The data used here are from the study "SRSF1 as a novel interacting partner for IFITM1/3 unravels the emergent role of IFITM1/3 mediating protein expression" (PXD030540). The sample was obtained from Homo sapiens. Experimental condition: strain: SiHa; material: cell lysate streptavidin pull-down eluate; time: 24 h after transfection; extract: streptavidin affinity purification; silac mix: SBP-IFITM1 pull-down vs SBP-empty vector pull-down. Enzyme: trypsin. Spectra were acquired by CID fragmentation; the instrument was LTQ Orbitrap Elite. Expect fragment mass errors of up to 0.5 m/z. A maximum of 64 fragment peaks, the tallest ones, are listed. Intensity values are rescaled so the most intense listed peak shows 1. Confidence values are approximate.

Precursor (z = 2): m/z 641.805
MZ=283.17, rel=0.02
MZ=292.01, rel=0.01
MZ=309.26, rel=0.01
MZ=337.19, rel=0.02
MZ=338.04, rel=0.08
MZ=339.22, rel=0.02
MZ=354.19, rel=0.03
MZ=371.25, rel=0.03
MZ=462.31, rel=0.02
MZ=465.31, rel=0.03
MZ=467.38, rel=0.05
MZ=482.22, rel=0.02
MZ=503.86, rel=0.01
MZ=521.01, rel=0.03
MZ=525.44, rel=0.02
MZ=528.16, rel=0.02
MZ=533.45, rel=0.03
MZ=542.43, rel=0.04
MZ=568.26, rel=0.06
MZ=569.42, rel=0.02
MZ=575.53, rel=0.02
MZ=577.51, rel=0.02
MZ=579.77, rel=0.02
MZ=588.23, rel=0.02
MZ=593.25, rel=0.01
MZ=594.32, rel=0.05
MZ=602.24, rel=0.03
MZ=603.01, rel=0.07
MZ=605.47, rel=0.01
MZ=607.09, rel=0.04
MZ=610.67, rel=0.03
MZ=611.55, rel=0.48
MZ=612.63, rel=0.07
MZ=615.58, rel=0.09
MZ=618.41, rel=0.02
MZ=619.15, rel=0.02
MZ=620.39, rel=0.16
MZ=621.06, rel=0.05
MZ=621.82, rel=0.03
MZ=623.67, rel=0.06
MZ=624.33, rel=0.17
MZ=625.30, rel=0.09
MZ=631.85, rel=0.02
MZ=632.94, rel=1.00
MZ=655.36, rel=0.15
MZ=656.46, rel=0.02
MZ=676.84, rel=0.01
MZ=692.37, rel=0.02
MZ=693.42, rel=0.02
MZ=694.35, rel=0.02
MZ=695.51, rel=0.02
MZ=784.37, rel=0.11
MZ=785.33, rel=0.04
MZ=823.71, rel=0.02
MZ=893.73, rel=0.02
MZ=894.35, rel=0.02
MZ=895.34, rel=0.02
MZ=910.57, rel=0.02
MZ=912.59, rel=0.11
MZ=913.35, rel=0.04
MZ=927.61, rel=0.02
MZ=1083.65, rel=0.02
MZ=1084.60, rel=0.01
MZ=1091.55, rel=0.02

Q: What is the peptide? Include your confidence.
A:
#1 QAK[Carbamyl]QESTEYR (0.90)

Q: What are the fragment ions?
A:
y2: 338.04
b3-NH3: 354.19
b3: 371.25
y3: 467.38
y8^2: 542.43
y4: 568.26
y4+i: 569.42
precursor-H2O^2: 632.94
y5: 655.36
y5+i: 656.46
y6: 784.37
y6+i: 785.33
y7: 912.59
b8-H2O: 927.61
b9-NH3: 1091.55

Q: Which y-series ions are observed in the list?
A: y2, y3, y4, y5, y6, y7 and y8.